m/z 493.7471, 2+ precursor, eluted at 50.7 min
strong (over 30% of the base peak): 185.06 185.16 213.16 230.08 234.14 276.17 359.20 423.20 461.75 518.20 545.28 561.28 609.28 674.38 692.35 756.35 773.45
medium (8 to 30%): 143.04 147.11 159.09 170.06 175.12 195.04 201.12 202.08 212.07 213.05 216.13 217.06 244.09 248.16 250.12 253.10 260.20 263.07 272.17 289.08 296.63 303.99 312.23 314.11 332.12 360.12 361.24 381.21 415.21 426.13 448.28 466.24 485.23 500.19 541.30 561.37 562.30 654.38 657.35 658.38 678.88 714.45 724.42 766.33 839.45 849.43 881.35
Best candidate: M(+15.99)DYLSTLK [probable]
Mods: oxidation on M1
Mass error: +0.6 ppm
Intensity explained: 11%
Cleavages seen: 7 of 7
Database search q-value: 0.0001
Source protein: SLC3A2 protein (SLC3A2, Q08DL0)
Precursor neutral mass: 985.480 Da
Order not fixed by the main ion series: none
Peaks accounted for: 461.75 parent-CH4SO^2, 147.11 y(1), 448.28 y(4), 724.42 y(6), 839.45 y(7), 263.07 b(2), 426.13 b(3), 361.24 y(3), 260.20 y(2), 485.23 parent-NH3^2

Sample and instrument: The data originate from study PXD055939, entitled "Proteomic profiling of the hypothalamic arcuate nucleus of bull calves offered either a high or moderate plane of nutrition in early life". The sample was taken from Bos taurus. Conditions of this sample: material: hypothalamic arcuate nucleus. Protease for the digest: trypsin. MS instrument: Q Exactive HF | fragmentation: HCD.